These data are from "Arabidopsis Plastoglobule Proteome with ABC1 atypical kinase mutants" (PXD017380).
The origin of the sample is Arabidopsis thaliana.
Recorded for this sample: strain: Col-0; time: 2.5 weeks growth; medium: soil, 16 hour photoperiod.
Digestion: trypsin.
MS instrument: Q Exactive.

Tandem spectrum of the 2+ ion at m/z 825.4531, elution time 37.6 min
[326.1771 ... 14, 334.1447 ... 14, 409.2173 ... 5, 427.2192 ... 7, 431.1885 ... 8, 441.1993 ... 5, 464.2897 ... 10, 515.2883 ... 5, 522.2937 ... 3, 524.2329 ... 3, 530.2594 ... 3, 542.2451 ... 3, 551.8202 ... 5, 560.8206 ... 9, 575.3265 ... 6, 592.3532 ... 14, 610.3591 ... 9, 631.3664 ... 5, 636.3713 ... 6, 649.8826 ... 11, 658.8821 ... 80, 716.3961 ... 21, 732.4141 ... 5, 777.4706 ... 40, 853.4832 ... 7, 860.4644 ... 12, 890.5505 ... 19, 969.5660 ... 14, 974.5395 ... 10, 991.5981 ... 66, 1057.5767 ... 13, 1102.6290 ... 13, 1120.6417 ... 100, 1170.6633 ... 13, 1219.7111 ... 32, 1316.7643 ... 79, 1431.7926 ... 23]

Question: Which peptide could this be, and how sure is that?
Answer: AFDPVETIK[+57.0215]QGFIK (strong)

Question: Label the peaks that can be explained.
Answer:
464.2897 y4
592.3532 y5
777.4706 y6
890.5505 y7
991.5981 y8
1120.6417 y9
560.8206 y9^2+
1219.7111 y10
610.3591 y10^2+
1316.7643 y11
658.8821 y11^2+
1431.7926 y12
716.3961 y12^2+
334.1447 b3
431.1885 b4
530.2594 b5
575.3265 y5-17
1102.6290 y9-18
551.8202 y9-18^2+
649.8826 y11-18^2+
427.2192 int PVET
441.1993 int DPVE

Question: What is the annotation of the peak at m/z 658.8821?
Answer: Identity of m/z 658.8821: y11^2+ - the last 11 residues (PVETIKQGFIK), charge 2+.

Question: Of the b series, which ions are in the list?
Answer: b3, b4 and b5.

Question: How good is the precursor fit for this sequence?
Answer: The expected m/z is 825.4485, making the error +5.6 ppm.